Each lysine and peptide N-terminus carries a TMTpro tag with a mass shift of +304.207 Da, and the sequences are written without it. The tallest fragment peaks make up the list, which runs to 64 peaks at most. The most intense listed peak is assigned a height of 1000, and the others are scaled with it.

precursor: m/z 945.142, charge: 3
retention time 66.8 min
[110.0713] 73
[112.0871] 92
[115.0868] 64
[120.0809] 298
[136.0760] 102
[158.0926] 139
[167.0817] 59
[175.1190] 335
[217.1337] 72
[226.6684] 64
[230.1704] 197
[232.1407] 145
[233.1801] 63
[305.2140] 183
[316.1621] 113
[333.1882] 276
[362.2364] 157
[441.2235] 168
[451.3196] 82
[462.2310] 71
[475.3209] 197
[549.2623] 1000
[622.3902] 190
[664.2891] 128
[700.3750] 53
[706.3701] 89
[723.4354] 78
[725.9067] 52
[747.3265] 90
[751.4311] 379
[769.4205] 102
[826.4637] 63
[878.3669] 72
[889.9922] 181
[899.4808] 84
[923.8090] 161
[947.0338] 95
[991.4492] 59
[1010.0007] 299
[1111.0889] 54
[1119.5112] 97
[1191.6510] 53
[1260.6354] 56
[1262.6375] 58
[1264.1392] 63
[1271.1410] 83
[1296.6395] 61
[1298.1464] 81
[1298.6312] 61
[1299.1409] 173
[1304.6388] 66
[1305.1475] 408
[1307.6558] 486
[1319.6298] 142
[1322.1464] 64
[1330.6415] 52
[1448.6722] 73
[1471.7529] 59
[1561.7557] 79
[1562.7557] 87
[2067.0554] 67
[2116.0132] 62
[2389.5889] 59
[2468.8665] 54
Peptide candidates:
- GIFEPFGRIESIQLM[Oxidation]MDSETGR, 60%
- GIFEPFGRIESIQLMM[Oxidation]DSETGR, 40%
Taxon: Homo sapiens
Identified fragments (top candidate): {"112.0871": "imm R-NH3", "120.0809": "imm F", "158.0926": "y(1)-NH3", "175.1190": "y(1)", "232.1407": "y(2)", "305.2140": "tag ion", "316.1621": "y(3)-NH3", "333.1882": "y(3)", "362.2364": "b(1)", "462.2310": "y(4)", "475.3209": "b(2)", "549.2623": "y(5)", "622.3902": "b(3)", "664.2891": "y(6)", "700.3750": "PFGRIE internal", "723.4354": "a(4)", "725.9067": "b(10)^2+", "751.4311": "b(4)", "769.4205": "b(11)^2+", "878.3669": "y(8)-CH4SO", "889.9922": "b(13)^2+", "923.8090": "prec-CH4SO^3+", "991.4492": "y(9)-CH4SO", "1119.5112": "y(10)-CH4SO", "1191.6510": "b(8)-NH3", "1319.6298": "y(12)-CH4SO", "1448.6722": "y(13)-CH4SO", "1561.7557": "y(14)-CH4SO", "1562.7557": "y(14)-CH4SO isotope"}

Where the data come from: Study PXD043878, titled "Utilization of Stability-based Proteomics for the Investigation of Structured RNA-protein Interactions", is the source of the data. The biological source of the sample is Homo sapiens. LNCaP nuclear lysates treated with RNA ligands; SPROX, TPP or triple helix pulldown; iFASP digestion, TMT 16-plex labelling, offline C18 cleanup; LC-MS/MS on Orbitrap Exploris 480. Sample details: strain: LNCaP; material: nuclear lysate. Proteolytic enzyme: trypsin. Spectra were acquired by HCD fragmentation; the instrument was Orbitrap Exploris 480.